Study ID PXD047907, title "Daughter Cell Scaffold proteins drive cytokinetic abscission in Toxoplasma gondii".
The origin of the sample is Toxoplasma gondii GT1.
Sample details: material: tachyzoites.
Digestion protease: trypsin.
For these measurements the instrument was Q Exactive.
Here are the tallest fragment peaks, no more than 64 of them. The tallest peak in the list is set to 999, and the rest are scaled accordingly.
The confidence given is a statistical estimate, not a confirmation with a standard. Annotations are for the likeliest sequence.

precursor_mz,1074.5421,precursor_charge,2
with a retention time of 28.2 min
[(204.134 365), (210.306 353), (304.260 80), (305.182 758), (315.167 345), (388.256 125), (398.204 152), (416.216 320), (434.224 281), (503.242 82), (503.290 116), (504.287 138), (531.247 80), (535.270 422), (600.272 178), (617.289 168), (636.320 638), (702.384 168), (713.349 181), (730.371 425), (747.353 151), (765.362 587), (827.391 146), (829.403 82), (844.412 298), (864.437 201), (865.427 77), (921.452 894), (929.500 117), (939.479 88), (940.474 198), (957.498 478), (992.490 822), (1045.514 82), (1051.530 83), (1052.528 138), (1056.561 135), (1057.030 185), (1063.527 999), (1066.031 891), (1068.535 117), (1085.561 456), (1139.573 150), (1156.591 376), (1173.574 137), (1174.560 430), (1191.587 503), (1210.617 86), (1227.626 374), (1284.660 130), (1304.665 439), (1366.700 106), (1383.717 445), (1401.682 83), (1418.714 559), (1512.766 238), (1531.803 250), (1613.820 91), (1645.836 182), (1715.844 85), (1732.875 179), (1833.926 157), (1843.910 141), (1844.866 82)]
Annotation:
mz,ion
204.134,y2 +GK
305.182,y3 +T
434.224,y4 +E
535.270,y5 +T
636.320,y6 +T
765.362,y7 +E
864.437,y8 +V
921.452,y9 +G
992.490,y10 +A
1063.527,y11 +A
1191.587,y12 +Q
1304.665,y13 +L
1418.714,y14 +N
1531.803,y15 +L
1645.836,y16 +N
1732.875,y17 +S
1833.926,y18 +T
315.167,b3 +KAD
416.216,b4 +T
503.242,b5 +S
617.289,b6 +N
730.371,b7 +L
844.412,b8 +N
957.498,b9 +L
1085.561,b10 +Q
1156.591,b11 +A
1227.626,b12 +A
1284.660,b13 +G
1383.717,b14 +V
1512.766,b15 +E
1613.820,b16 +T
1843.910,b18 +TE
747.353,y7-H2O
1045.514,y11-H2O
1173.574,y12-H2O
1174.560,y12-NH3
1401.682,y14-NH3
1715.844,y17-NH3
398.204,b4-H2O
600.272,b6-NH3
713.349,b7-NH3
827.391,b8-NH3
939.479,b9-H2O
940.474,b9-NH3
1068.535,b10-NH3
1139.573,b11-NH3
1210.617,b12-NH3
1366.700,b14-NH3
929.500,a9
1066.031,p-NH3 2+
Top hit: KADTSNLNLQAAGVETTETGK
Estimated confidence: confident
Alternatives: none close
Modified residues: none; Monoisotopic mass: 2147.0706 Da; Precursor error: -0.4 ppm; Share of listed intensity explained: 90%; Bonds covered: 17 of 20; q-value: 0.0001; Protein's organism: Toxoplasma gondii; Measured neutral mass: 2147.070 Da; Order not shown by the fragments: K1-D3, G20-K21